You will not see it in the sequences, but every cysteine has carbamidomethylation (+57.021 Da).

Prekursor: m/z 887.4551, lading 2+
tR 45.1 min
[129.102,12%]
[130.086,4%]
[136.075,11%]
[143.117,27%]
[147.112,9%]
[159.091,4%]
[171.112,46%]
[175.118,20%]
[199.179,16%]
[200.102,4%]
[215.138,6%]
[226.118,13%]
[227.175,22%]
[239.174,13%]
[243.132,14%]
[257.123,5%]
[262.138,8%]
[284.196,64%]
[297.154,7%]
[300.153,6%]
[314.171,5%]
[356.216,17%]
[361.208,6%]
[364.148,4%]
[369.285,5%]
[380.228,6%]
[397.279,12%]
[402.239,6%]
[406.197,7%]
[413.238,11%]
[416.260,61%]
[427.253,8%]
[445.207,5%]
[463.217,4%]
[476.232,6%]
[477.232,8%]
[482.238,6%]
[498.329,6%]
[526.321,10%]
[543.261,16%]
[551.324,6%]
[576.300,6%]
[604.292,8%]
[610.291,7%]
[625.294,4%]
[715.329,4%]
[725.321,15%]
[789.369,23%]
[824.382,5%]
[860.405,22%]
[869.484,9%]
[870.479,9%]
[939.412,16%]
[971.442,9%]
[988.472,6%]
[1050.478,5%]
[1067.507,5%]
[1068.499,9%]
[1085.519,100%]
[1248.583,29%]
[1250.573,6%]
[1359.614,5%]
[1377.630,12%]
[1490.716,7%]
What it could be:
1. AVLLEYPQAGQQDVDK, 99%
Modifications: none | Calculated mass: 1772.8945 Da | Matched intensity: 71% | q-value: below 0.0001 | From protein: DUF1499 domain-containing protein (PTTT1_LOCUS21154, A0A8J9TL52) | Residues: 89-104 | Observed mass: 1772.896 Da
Peak identities: 129.10 y1-H2O, 130.09 y1-NH3, 136.08 imm Y, 143.12 a2, 147.11 y1, 171.11 b2, 199.18 internal-LL-CO, 200.10 internal-QA, 215.14 internal-LE-CO, 226.12 internal-PQ, 227.18 internal-LL, 243.13 internal-LE, 257.12 internal-QQ, 262.14 y2, 284.20 b3, 297.15 internal-PQA, 356.22 internal-LLE, 361.21 y3, 369.29 a4, 397.28 b4, 406.20 internal-LEY, 476.23 y4, 498.33 a5, 526.32 b5, 543.26 y10 2+, 604.29 y5, 610.29 internal-PQAGQQ, 715.33 y6-NH3, 789.37 y7, 860.41 y8, 971.44 y9-NH3, 988.47 y9, 1067.51 y10-H2O, 1068.50 y10-NH3, 1085.52 y10, 1248.58 y11, 1359.61 y12-H2O, 1377.63 y12, 1490.72 y13

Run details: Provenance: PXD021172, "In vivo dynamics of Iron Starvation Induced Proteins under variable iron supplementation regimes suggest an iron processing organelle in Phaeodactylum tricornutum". This sample is of Phaeodactylum tricornutum origin. The sample: material: cells. The sample was digested using trypsin. The instrument was Q Exactive Plus.